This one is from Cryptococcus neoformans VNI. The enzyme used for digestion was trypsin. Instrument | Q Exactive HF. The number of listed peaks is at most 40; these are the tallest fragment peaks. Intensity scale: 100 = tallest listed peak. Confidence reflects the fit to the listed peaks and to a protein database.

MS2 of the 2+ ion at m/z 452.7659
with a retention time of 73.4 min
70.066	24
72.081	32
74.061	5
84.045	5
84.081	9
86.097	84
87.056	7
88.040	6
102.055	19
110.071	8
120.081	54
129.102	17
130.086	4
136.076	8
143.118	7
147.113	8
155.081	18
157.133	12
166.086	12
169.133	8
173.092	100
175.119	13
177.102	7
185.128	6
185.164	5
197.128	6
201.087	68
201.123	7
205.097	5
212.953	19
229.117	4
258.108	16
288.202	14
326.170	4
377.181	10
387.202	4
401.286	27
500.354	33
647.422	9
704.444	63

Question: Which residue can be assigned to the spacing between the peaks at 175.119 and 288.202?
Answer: Difference 113.083, in line with leucine or isoleucine (L/I) (residue mass 113.084).

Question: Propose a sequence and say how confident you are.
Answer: AEGFVILR
Probability correct: 99%

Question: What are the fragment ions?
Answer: 72.08 immonium V, 84.05 immonium E-18, 86.10 immonium L/I, 102.06 immonium E, 120.08 immonium F, 173.09 a2, 175.12 y1, 177.10 int. GF-28, 201.09 b2, 205.10 int. GF, 258.11 b3, 288.20 y2, 401.29 y3, 500.35 y4, 647.42 y5, 704.44 y6

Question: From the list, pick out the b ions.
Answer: b2 and b3.

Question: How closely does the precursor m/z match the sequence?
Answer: Expected m/z 452.7662; deviation -0.6 ppm.

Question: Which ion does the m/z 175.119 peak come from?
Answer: You are looking at y1 at m/z 175.119, which corresponds to the last residue (R), charge 1+.

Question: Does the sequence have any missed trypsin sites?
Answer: None present.